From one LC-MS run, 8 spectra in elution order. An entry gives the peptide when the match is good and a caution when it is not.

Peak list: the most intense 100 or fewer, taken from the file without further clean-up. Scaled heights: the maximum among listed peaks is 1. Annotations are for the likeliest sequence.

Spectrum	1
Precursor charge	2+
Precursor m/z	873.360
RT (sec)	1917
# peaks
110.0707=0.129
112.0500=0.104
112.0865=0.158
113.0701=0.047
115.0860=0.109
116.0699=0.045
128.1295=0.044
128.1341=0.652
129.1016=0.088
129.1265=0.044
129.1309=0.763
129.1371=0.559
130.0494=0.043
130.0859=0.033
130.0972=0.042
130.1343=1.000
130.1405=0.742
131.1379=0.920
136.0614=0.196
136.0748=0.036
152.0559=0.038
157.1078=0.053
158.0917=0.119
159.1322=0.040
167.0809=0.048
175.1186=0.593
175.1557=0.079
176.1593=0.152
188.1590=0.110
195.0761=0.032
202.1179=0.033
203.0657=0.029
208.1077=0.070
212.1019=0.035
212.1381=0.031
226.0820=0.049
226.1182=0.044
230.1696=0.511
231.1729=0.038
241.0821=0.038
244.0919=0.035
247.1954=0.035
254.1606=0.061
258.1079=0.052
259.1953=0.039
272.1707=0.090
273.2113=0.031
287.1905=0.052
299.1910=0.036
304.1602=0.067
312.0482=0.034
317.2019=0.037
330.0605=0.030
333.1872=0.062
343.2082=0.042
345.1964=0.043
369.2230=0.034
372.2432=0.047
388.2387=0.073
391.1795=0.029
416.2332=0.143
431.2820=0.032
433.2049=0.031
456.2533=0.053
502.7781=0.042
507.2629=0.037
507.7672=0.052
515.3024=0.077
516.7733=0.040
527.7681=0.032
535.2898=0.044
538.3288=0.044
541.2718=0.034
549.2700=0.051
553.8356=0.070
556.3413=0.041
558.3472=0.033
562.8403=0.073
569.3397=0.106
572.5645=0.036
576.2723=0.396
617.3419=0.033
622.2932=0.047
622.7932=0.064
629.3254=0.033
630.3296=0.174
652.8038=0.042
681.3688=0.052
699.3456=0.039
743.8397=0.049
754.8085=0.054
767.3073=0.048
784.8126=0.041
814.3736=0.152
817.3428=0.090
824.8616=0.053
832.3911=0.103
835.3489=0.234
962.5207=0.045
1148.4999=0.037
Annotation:
175.1186  y1 +R
333.1872  y3 +AS
576.2723  y6 +GGE
835.3489  y9 +GSD
287.1905  b1 +(tmt)-G
416.2332  b2 +E
515.3024  b3 +V
630.3296  b4 +D
157.1078  y1-H2O
158.0917  y1-NH3
817.3428  y9-H2O
699.3456  b5-H3PO4
259.1953  a1
388.2387  a2
226.0820  int(GGE-H2O)
244.0919  int(GGE)
258.1079  int(GEA)
112.0865  immonium R-NH3
230.1696  intact tag
128.1295  reporter
128.1341  reporter
129.1265  reporter
129.1309  reporter
129.1371  reporter
130.1343  reporter
130.1405  reporter
131.1379  reporter
231.1729  intact tag 13C
Suggested sequence: (tmt)-GEVDS(ph)NGSDGGEASR
Assignment confidence: 80%
Alternative assignments: (tmt)-GEVDSNGS(ph)DGGEASR (prob. 20%)
Protein match: Lysine-specific demethylase 3B (KDM3B, Q7LBC6)

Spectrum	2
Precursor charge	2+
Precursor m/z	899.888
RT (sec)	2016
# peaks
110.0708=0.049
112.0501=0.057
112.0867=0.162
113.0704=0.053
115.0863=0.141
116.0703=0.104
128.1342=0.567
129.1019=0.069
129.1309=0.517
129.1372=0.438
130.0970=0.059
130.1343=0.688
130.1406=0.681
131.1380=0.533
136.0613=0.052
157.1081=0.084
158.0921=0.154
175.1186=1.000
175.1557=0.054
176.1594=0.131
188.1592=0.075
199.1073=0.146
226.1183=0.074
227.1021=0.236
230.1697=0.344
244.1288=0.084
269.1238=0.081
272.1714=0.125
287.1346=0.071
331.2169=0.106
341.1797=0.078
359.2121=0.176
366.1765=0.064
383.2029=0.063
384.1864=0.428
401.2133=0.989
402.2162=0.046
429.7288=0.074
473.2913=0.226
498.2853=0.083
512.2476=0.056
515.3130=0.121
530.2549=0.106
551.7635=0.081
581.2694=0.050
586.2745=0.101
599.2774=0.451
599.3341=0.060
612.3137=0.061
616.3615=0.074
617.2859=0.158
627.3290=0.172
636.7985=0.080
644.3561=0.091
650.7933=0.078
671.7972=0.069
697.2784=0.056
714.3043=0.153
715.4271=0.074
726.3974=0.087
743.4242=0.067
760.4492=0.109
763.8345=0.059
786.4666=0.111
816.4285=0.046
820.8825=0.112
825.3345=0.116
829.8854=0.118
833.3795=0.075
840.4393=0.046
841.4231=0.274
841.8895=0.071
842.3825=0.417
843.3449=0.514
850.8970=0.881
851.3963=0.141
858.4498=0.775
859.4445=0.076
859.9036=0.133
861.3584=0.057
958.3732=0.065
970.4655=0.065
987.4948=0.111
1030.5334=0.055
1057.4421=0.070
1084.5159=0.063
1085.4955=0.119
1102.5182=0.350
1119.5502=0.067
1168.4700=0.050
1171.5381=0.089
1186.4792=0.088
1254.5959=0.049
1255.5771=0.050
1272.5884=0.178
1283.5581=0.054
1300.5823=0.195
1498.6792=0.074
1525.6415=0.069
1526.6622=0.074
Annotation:
175.1186  y1 +R
401.2133  y3 +PE
530.2549  y4 +E
359.2121  b1 +(tmt)-E
515.3130  b2 +R
644.3561  b3 +E
743.4242  b4 +V
858.4498  b5 +D
987.4948  b6 +E
1102.5182  b7 +D
551.7635  b7++
157.1081  y1-H2O
158.0921  y1-NH3
287.1346  y2-NH3
383.2029  y3-H2O
384.1864  y3-NH3
512.2476  y4-H2O
599.2774  y5-H3PO4
714.3043  y6-H3PO4
843.3449  y7-H3PO4
958.3732  y8-H3PO4
1057.4421  y9-H3PO4
1186.4792  y10-H3PO4
671.7972  y11-H3PO4++
498.2853  b2-NH3
627.3290  b3-NH3
726.3974  b4-NH3
840.4393  b5-H2O
841.4231  b5-NH3
970.4655  b6-NH3
1084.5159  b7-H2O
1085.4955  b7-NH3
1171.5381  b8-H3PO4
586.2745  b8-H3PO4++
1300.5823  b9-H3PO4
650.7933  b9-H3PO4++
331.2169  a1
616.3615  a3
715.4271  a4
850.8970  parent-H3PO4++
199.1073  int(EP-CO)
227.1021  int(EP)
112.0867  immonium R-NH3
230.1697  intact tag
128.1342  reporter
129.1309  reporter
129.1372  reporter
130.1343  reporter
130.1406  reporter
131.1380  reporter
402.2162  y3 13C
851.3963  parent-H3PO4++ 13C
Suggested sequence: (tmt)-EREVDEDS(ph)EPER
Assignment confidence: 99%
Alternative assignments: nothing close
Formula: C66[13C]4H113N19[15N]O33P; Matched intensity: 75%; Bond coverage: 10 of 11; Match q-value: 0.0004; Protein match: Ubiquitin carboxyl-terminal hydrolase 39 (USP39, Q53GS9)

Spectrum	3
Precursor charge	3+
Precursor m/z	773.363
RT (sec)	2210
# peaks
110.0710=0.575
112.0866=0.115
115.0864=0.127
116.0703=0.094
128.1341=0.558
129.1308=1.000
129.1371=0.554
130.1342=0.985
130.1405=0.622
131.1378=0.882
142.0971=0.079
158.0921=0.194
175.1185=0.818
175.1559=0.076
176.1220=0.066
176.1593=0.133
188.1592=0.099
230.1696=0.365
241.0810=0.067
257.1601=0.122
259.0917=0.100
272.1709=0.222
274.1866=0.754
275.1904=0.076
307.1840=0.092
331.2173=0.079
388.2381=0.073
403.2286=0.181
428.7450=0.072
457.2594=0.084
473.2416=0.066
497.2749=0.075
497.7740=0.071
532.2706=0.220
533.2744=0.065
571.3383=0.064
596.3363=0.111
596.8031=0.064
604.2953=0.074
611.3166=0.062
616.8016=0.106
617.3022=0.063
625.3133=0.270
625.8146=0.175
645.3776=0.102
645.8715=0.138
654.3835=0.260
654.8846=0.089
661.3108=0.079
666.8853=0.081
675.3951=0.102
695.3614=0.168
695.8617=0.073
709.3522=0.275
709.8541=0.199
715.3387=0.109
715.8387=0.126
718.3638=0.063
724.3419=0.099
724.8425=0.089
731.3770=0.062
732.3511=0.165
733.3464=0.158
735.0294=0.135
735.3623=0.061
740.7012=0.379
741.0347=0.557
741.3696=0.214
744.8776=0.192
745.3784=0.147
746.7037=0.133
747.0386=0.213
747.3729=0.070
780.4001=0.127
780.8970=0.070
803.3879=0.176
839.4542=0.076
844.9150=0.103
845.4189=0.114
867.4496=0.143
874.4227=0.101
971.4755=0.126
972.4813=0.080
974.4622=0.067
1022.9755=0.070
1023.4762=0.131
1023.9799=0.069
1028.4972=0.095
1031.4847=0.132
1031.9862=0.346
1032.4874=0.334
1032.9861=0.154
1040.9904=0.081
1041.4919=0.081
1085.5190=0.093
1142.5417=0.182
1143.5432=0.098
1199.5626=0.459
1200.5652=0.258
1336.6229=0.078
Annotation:
175.1185  y1 +R
274.1866  y2 +V
403.2286  y3 +E
532.2706  y4 +E
661.3108  y5 +E
732.3511  y6 +A
803.3879  y7 +A
874.4227  y8 +A
971.4755  y9 +P
1028.4972  y10 +G
1085.5190  y11 +G
1142.5417  y12 +G
1199.5626  y13 +G
1336.6229  y14 +H
331.2173  b1 +(tmt)-T
388.2381  b2 +G
158.0921  y1-NH3
257.1601  y2-NH3
457.2594  b3-H3PO4
307.1840  b4-H3PO4++
596.8031  b11-H3PO4++
625.3133  b12-H3PO4++
709.3522  b14-H3PO4++
744.8776  b15-H3PO4++
780.4001  b16-H3PO4++
844.9150  b17-H3PO4++
740.7012  parent-H3PO4+++
241.0810  int(EE-H2O)
259.0917  int(EE)
110.0710  immonium H
112.0866  immonium R-NH3
230.1696  intact tag
128.1341  reporter
129.1308  reporter
129.1371  reporter
130.1342  reporter
130.1405  reporter
131.1378  reporter
176.1220  y1 13C
275.1904  y2 13C
533.2744  y4 13C
625.8146  b12-H3PO4++ 13C
709.8541  b14-H3PO4++ 13C
741.0347  parent-H3PO4+++ 13C
741.3696  parent-H3PO4+++ 13C2
745.3784  b15-H3PO4++ 13C
780.8970  b16-H3PO4++ 13C
845.4189  b17-H3PO4++ 13C
972.4813  y9 13C
1143.5432  y12 13C
1200.5652  y13 13C
Suggested sequence: (tmt)-TGS(ph)RPSSHGGGGPAAAEEEVR
Assignment confidence: 95%
Alternative assignments: nothing close
Formula: C88[13C]4H150N30[15N]O37P; Matched intensity: 71%; Bond coverage: 16 of 20; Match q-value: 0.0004; Protein match: Diacylglycerol O-acyltransferase 1 (DGAT1, O75907)

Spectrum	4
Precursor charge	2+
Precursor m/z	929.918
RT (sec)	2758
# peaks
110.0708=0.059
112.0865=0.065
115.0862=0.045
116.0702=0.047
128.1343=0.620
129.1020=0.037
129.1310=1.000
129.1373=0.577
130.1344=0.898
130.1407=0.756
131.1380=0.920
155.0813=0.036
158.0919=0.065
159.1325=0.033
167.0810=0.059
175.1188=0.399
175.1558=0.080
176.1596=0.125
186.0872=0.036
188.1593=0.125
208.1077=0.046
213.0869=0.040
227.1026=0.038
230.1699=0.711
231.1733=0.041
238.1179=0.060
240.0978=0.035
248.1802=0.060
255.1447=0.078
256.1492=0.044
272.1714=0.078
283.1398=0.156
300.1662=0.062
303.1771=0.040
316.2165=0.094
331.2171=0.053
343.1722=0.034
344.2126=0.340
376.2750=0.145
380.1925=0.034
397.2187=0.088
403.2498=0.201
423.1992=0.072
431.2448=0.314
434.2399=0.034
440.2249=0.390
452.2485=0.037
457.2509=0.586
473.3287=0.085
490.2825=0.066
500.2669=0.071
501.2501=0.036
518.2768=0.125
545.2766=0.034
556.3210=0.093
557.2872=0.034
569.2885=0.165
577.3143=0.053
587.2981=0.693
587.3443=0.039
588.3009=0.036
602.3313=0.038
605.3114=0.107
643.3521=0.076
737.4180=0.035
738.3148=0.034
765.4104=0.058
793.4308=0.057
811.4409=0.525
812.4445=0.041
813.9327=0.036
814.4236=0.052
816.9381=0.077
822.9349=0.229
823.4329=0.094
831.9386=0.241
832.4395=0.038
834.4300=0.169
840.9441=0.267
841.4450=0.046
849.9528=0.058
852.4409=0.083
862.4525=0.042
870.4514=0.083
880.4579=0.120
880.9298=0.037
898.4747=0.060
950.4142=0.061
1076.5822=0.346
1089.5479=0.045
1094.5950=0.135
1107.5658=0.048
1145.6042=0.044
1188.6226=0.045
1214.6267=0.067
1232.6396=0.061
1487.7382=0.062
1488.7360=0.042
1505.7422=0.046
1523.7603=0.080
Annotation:
175.1188  y1 +R
303.1771  y2 +Q
457.2509  y4 +PG
556.3210  y5 +V
643.3521  y6 +S
811.4409  y8 +PA
344.2126  b1 +(tmt)-N
431.2448  b2 +S
518.2768  b3 +S
158.0919  y1-NH3
343.1722  y3-NH3
440.2249  y4-NH3
793.4308  y8-H2O
397.2187  y8-H2O++
880.4579  y9-H3PO4
1076.5822  y11-H3PO4
500.2669  b3-H2O
501.2501  b3-NH3
587.2981  b4-H3PO4
950.4142  b7-H3PO4
316.2165  a1
403.2498  a2
490.2825  a3
880.9298  parent-H3PO4++
155.0813  int(PG)
186.0872  int(GQ)
283.1398  int(PGQ)
452.2485  int(PASVP)
112.0865  immonium R-NH3
230.1699  intact tag
128.1343  reporter
129.1310  reporter
129.1373  reporter
130.1344  reporter
130.1407  reporter
131.1380  reporter
231.1733  intact tag 13C
588.3009  b4-H3PO4 13C
812.4445  y8 13C
Suggested sequence: (tmt)-NSSS(ph)PVS(ph)PASVPGQR
Assignment confidence: 98%
Alternative assignments: nothing close
Formula: C68[13C]4H122N21[15N]O31P2; Matched intensity: 71%; Bond coverage: 9 of 14; Protein match: Probable E3 ubiquitin-protein ligase IRF2BPL (IRF2BPL, Q9H1B7)

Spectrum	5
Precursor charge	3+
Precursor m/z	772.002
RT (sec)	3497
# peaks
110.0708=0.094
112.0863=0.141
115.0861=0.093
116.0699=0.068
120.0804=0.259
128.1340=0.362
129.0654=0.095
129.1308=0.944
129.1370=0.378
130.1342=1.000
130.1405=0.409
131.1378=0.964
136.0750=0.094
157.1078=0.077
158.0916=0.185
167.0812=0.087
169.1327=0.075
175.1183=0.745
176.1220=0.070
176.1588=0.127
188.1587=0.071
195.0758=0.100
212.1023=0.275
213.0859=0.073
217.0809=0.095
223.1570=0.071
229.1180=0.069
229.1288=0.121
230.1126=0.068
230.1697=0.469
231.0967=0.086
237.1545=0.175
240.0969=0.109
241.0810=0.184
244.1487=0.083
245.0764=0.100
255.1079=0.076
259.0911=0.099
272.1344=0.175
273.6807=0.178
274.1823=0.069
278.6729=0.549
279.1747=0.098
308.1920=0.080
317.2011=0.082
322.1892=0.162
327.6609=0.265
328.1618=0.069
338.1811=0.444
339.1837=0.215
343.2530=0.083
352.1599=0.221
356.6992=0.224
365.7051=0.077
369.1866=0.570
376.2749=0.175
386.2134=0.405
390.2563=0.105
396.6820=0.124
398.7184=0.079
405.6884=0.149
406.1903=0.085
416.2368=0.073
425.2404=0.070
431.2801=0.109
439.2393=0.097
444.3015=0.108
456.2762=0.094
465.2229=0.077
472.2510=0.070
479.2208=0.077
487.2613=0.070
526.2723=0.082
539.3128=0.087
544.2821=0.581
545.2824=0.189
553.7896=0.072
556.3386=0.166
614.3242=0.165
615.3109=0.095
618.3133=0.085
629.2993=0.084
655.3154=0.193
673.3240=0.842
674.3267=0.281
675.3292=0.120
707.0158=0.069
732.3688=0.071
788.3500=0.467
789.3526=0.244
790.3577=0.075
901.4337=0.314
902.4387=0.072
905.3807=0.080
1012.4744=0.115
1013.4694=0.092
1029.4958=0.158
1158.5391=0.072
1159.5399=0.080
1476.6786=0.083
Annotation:
175.1183  y1 +R
386.2134  y3 +PN
487.2613  y4 +T
544.2821  y5 +G
673.3240  y6 +E
788.3500  y7 +D
901.4337  y8 +L
1029.4958  y9 +Q
1158.5391  y10 +E
317.2011  b1 +(tmt)-S
237.1545  b2++ +R
327.6609  b3++ +T(ph)
157.1078  y1-H2O
158.0916  y1-NH3
272.1344  y2-NH3
369.1866  y3-NH3
526.2723  y5-H2O
655.3154  y6-H2O
1012.4744  y9-NH3
456.2762  b2-NH3
556.3386  b3-H3PO4
278.6729  b3-H3PO4++
322.1892  b4-H3PO4++
405.6884  b5-H3PO4++
479.2208  b6-H3PO4++
212.1023  int(PN)
213.0859  int(TE-H2O)
217.0809  int(DE-CO)
229.1180  int(LD)
231.0967  int(TE)
245.0764  int(DE)
112.0863  immonium R-NH3
120.0804  immonium F
230.1697  intact tag
128.1340  reporter
129.1308  reporter
129.1370  reporter
130.1342  reporter
130.1405  reporter
131.1378  reporter
176.1220  y1 13C
279.1747  b3-H3PO4++ 13C
328.1618  b3++ 13C
406.1903  b5-H3PO4++ 13C
545.2824  y5 13C
674.3267  y6 13C
675.3292  y6 13C2
789.3526  y7 13C
790.3577  y7 13C2
902.4387  y8 13C
1013.4694  y9-NH3 13C
1159.5399  y10 13C
Suggested sequence: (tmt)-SRT(ph)SS(ph)FTEQLDEGTPNR
Assignment confidence: 75%
Alternative assignments: (tmt)-SRT(ph)SSFT(ph)EQLDEGTPNR (prob. 20%)
Protein match: Golgin subfamily A member 4 (GOLGA4, Q13439)

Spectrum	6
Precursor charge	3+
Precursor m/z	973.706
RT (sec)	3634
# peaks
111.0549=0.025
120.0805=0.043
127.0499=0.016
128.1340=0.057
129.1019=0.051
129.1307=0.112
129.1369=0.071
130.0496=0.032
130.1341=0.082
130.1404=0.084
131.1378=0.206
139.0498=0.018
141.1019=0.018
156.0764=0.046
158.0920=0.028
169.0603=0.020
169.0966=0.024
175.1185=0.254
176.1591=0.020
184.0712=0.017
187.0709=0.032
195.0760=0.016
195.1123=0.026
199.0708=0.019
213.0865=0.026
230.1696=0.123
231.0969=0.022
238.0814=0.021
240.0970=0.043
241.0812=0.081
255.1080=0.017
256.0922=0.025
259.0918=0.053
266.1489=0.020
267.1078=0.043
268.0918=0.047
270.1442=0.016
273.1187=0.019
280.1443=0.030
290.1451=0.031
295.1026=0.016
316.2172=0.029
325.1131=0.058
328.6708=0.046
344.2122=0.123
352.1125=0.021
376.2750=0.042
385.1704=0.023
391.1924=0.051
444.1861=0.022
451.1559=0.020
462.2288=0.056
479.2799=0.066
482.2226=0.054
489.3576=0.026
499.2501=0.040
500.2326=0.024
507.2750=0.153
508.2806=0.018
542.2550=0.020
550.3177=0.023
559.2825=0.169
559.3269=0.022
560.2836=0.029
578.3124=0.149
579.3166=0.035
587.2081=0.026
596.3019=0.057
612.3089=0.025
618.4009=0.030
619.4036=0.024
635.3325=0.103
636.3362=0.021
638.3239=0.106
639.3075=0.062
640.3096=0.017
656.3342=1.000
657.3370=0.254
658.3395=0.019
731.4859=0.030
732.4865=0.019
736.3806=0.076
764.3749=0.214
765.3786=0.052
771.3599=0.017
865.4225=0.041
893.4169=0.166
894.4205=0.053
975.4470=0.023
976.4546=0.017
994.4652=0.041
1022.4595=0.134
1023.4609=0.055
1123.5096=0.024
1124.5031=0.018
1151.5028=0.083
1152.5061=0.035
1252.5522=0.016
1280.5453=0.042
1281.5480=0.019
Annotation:
175.1185  y1 +R
290.1451  y2 +D
391.1924  y3 +T
462.2288  y4 +A
559.2825  y5 +P
280.1443  y5++
656.3342  y6 +P
328.6708  y6++
771.3599  y7 +D
975.4470  y9 +GF
344.2122  b1 +(tmt)-N
507.2750  b2 +Y
578.3124  b3 +A
635.3325  b4 +G
764.3749  b5 +E
893.4169  b6 +E
1022.4595  b7 +E
1151.5028  b8 +E
1280.5453  b9 +E
158.0920  y1-NH3
273.1187  y2-NH3
542.2550  y5-NH3
638.3239  y6-H2O
639.3075  y6-NH3
316.2172  a1
479.2799  a2
550.3177  a3
736.3806  a5
865.4225  a6
994.4652  a7
1123.5096  a8
1252.5522  a9
141.1019  int(PA-CO)
169.0603  int(GE-H2O)
169.0966  int(PA)
187.0709  int(GE)
195.1123  int(PP)
213.0865  int(DP)
231.0969  int(EE-CO)
241.0812  int(EE-H2O)
259.0918  int(EE)
266.1489  int(PPA)
270.1442  int(PAT)
385.1704  int(PATD)
482.2226  int(PPATD)
120.0805  immonium F
230.1696  intact tag
128.1340  reporter
129.1307  reporter
129.1369  reporter
130.1341  reporter
130.1404  reporter
131.1378  reporter
508.2806  b2 13C
560.2836  y5 13C
579.3166  b3 13C
636.3362  b4 13C
640.3096  y6-NH3 13C
657.3370  y6 13C
658.3395  y6 13C2
765.3786  b5 13C
894.4205  b6 13C
976.4546  y9 13C
1023.4609  b7 13C
1124.5031  a8 13C
1152.5061  b8 13C
1281.5480  b9 13C
Suggested sequence: (tmt)-NYAGEEEEEGSGS(ph)S(ph)EGFDPPATDR
Assignment confidence: 35%
Alternative assignments: (tmt)-NYAGEEEEEGS(ph)GSS(ph)EGFDPPATDR (prob. 35%); (tmt)-NYAGEEEEEGS(ph)GS(ph)SEGFDPPATDR (prob. 30%)
Protein match: Y-box-binding protein 3 (YBX3, P16989)

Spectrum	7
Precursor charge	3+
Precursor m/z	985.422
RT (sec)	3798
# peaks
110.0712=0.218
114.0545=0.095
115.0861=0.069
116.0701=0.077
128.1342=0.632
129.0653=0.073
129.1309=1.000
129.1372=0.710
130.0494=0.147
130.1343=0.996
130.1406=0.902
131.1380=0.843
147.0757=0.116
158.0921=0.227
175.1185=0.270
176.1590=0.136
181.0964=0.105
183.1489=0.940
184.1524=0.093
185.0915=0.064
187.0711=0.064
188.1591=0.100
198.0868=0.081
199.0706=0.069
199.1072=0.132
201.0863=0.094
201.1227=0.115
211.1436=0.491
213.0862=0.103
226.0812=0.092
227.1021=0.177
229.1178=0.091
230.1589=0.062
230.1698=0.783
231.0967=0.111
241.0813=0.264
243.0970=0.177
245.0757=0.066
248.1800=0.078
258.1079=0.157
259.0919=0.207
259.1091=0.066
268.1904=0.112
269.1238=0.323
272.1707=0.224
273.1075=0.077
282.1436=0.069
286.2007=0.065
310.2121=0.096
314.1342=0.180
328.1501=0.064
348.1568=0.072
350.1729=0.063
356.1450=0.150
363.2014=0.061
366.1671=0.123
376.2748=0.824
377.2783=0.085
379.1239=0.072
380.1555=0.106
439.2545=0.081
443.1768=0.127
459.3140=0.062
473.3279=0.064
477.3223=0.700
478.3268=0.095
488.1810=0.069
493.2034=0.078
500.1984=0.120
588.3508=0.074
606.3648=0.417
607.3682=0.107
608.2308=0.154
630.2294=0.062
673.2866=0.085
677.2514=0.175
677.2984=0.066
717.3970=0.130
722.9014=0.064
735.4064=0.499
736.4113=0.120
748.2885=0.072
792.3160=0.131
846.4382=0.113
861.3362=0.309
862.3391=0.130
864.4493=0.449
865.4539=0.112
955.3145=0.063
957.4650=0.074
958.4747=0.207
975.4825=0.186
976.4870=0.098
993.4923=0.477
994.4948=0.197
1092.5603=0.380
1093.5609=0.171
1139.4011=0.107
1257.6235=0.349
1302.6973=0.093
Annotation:
376.2748  y1 +K(tmt)
477.3223  y2 +T
606.3648  y3 +E
735.4064  y4 +E
864.4493  y5 +E
993.4923  y6 +E
1092.5603  y7 +V
1302.6973  y9 +PI
114.0545  b1 +(ac)-A
185.0915  b2 +A
282.1436  b3 +P
792.3160  b7
459.3140  y2-H2O
230.1589  y2-H2O++
588.3508  y3-H2O
717.3970  y4-H2O
846.4382  y5-H2O
975.4825  y6-H2O
861.3362  b8-H3PO4
1139.4011  b10-H2O
310.2121  int(PIV)
328.1501  int(PTE)
356.1450  int(PEE)
439.2545  int(PIVE)
493.2034  int(PEEH)
608.2308  int(PEEHD)
110.0712  immonium H
230.1698  intact tag
128.1342  reporter
129.1309  reporter
129.1372  reporter
130.1343  reporter
130.1406  reporter
131.1380  reporter
377.2783  y1 13C
478.3268  y2 13C
607.3682  y3 13C
736.4113  y4 13C
862.3391  b8-H3PO4 13C
865.4539  y5 13C
976.4870  y6-H2O 13C
994.4948  y6 13C
1093.5609  y7 13C
Suggested sequence: (ac)-AAPEEHDS(ph)PTEAS(ph)QPIVEEEETK(tmt)
Assignment confidence: 50%
Alternative assignments: (ac)-AAPEEHDS(ph)PT(ph)EASQPIVEEEETK(tmt) (prob. 45%)
Protein match: Probable ATP-dependent RNA helicase DDX47 (DDX47, Q9H0S4)

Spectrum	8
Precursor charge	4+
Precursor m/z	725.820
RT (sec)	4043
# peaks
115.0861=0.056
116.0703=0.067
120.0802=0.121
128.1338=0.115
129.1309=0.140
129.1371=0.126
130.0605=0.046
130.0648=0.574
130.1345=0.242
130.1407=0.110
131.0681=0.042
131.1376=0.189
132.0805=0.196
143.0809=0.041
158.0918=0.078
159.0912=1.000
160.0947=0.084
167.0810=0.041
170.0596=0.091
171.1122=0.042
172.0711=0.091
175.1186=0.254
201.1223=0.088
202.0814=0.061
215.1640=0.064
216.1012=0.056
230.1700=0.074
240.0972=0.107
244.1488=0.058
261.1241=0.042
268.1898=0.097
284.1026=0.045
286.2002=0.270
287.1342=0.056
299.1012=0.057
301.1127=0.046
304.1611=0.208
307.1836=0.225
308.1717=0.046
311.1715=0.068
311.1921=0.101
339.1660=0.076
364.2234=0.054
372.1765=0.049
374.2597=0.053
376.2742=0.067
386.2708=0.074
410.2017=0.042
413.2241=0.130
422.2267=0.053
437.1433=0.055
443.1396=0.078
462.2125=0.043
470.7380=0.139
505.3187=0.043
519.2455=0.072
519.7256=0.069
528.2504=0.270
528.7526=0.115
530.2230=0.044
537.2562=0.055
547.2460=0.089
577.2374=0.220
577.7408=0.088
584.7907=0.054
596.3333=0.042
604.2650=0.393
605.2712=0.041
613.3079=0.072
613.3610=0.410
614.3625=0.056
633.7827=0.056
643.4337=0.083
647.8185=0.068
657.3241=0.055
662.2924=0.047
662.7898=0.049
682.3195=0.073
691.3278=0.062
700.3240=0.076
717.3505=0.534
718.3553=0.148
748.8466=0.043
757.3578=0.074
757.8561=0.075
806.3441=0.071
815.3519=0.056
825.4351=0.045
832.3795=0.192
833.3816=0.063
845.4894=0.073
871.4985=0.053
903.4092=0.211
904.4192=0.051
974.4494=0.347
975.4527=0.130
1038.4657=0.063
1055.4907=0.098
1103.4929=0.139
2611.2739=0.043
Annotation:
175.1186  y1 +R
304.1611  y2 +E
547.2460  y4 +NE
604.2650  y5 +G
717.3505  y6 +L
832.3795  y7 +D
903.4092  y8 +A
974.4494  y9 +A
1103.4929  y10 +E
386.2708  b1 +(tmt)-R
462.2125  b6++
519.7256  b7++ +D
577.2374  b8++ +D
633.7827  b9++ +L
662.2924  b10++ +G
806.3441  b13++ +SSN
158.0918  y1-NH3
287.1342  y2-NH3
530.2230  y4-NH3
700.3240  y6-NH3
815.3519  y7-NH3
613.3610  b4-H3PO4
307.1836  b4-H3PO4++
825.4351  b6-H3PO4
413.2241  b6-H3PO4++
470.7380  b7-H3PO4++
1055.4907  b8-H3PO4
528.2504  b8-H3PO4++
584.7907  b9-H3PO4++
613.3079  b10-H3PO4++
757.3578  b13-H3PO4++
115.0861  int(AA-CO)
143.0809  int(AA)
171.1122  int(LG)
172.0711  int(GN)
202.0814  int(SN)
301.1127  int(GNE)
443.1396  int(PDDD)
159.0912  immonium W
230.1700  intact tag
128.1338  reporter
129.1309  reporter
129.1371  reporter
130.1345  reporter
130.1407  reporter
131.1376  reporter
160.0947  immonium W 13C
528.7526  b8-H3PO4++ 13C
577.7408  b8++ 13C
605.2712  y5 13C
614.3625  b4-H3PO4 13C
662.7898  b10++ 13C
718.3553  y6 13C
757.8561  b13-H3PO4++ 13C
833.3816  y7 13C
904.4192  y8 13C
975.4527  y9 13C
Suggested sequence: (tmt)-RSAS(ph)PDDDLGSSNWEAADLGNEER
Assignment confidence: 90%
Alternative assignments: (tmt)-RS(ph)ASPDDDLGSSNWEAADLGNEER (prob. 5%)
Formula: C112[13C]4H180N34[15N]O50P; Matched intensity: 69%; Bond coverage: 16 of 23; Protein match: Small acidic protein (SMAP, O00193)

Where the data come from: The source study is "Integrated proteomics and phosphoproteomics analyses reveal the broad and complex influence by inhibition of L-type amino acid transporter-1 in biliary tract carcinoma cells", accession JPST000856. The sample analysed here came from Homo sapiens. The sample: strain: KKU-100; material: biliary tract cancer cells; extract: IMAC phosphopeptide enrichment. For digestion, trypsin was used. The instrument in this experiment was Q Exactive.